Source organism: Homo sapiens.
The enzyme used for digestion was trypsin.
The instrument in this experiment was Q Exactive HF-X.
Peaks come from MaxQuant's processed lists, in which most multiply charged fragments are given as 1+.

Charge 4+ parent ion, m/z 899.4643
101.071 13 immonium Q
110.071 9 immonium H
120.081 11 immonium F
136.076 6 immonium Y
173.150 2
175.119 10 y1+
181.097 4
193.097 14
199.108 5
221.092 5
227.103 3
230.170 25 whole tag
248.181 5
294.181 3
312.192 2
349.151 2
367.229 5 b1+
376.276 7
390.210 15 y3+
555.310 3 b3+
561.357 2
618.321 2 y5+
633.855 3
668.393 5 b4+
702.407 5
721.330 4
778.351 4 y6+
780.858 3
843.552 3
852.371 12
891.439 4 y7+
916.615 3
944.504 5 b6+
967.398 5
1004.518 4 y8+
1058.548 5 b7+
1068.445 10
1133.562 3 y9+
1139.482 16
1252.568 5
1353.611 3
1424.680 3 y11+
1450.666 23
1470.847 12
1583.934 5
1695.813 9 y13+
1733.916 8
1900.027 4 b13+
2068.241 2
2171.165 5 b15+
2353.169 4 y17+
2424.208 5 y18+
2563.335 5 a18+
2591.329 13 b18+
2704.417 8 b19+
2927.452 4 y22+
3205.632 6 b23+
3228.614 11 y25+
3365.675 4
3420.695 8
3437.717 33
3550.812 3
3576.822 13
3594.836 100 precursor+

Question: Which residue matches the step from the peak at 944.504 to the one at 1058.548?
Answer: The gap equals 114.044 and corresponds to asparagine (N), which has a residue mass of 114.043.

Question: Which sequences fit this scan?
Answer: [TMT6plex]-HSTIFENLANK[TMT6plex]ADRDQYELLC[Carbamidomethyl]LDNTR
ID confidence: firm, 99%

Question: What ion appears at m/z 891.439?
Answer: Ion: y7+. m/z: 891.439. Corresponds to the last 7 residues (LCLDNTR), charge 1+.

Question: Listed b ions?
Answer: b1, b3, b4, b6, b7, b13, b15, b18, b19 and b23.